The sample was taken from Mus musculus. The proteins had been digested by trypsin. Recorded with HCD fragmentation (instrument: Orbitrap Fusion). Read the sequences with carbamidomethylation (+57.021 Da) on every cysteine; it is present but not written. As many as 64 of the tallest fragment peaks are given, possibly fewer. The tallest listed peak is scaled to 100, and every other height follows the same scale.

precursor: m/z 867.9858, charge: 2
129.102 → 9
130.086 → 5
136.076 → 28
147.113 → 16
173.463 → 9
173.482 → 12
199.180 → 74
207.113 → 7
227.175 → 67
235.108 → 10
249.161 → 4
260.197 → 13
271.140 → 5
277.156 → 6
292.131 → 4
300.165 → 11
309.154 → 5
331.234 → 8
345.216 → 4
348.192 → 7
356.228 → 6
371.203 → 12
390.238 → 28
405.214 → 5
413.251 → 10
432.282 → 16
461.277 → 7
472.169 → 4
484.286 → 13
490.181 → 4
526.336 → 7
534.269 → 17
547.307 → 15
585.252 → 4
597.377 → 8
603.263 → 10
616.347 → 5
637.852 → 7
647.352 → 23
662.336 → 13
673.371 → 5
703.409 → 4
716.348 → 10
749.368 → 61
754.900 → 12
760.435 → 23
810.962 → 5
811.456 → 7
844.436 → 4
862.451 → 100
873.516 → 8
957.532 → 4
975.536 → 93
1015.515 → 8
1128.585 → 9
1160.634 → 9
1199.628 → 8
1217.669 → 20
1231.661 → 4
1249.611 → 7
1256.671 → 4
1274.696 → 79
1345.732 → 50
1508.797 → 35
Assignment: LIYAGK(+114.04)ILSDDTALK
Confidence: very high, 99%
Formula: C78H131N19O25
Precursor mass error: +0.4 ppm
Share of listed intensity explained: 85%
Bonds covered: 13 of 14
From protein: UV excision repair protein RAD23 homolog B (Rad23b, P54728)
Location: 46-60
Protein's organism: Mus musculus
Observed mass: 1733.957 Da
Order not fixed by the main ion series: none
What each peak is: {"y1-18": 129.10, "y1-17": 130.09, "Imm-Y": 136.08, "y1": 147.11, "a2": 199.18, "int YA-28": 207.11, "b2": 227.18, "int YA": 235.11, "int IY-28": 249.16, "y2": 260.20, "int IY": 277.16, "int YAG": 292.13, "int GK(+114.04)": 300.17, "y3": 331.23, "int IYA": 348.19, "int K(+114.04)I": 356.23, "int AGK(+114.04)": 371.20, "b3": 390.24, "int IYAG": 405.21, "int GK(+114.04)I": 413.25, "y4": 432.28, "b4": 461.28, "int AGK(+114.04)I": 484.29, "int GK(+114.04)IL": 526.34, "int YAGK(+114.04)": 534.27, "y5": 547.31, "y11^2+": 637.85, "y6": 662.34, "y12^2+": 673.37, "y7": 749.37, "y13^2+": 754.90, "b6": 760.44, "y8-18": 844.44, "y8": 862.45, "b7": 873.52, "y9-18": 957.53, "y9": 975.54, "y10": 1217.67, "y11": 1274.70, "y12": 1345.73, "y13": 1508.80}